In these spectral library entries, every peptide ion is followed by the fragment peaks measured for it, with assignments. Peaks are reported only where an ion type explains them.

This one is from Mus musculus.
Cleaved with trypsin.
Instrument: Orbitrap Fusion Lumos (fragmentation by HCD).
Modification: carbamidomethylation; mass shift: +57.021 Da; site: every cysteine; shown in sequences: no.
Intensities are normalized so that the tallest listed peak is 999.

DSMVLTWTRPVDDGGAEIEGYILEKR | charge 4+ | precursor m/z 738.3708
1007.55 : 999 (y8)
878.50 : 906 (y7)
316.10 : 577 (b3-H2O)
334.11 : 408 (b3)
840.10 : 393 (y22^3)
1120.64 : 358 (y9)
802.40 : 324 (y21^3)
658.42 : 242 (y5)
433.18 : 240 (b4)
545.34 : 237 (y4)
821.49 : 200 (y6)
303.21 : 190 (y2)
768.72 : 182 (y20^3)
930.97 : 160 (y17^2)
1249.67 : 151 (y10)
203.07 : 131 (b2)
873.12 : 130 (y23^3)
1269.62 : 123 (b11-NH3)
504.28 : 122 (y8^2)
439.76 : 122 (y7^2)
560.82 : 121 (y9^2)
1203.12 : 117 (y21^2)
175.12 : 115 (y1)
432.26 : 113 (y3)
1152.58 : 108 (y20^2)
175.07 : 105 (a2)
215.14 : 102 (internal LT)
989.54 : 88 (y8-H2O)
1059.54 : 86 (y19^2)
Reliability: almost certain, 99%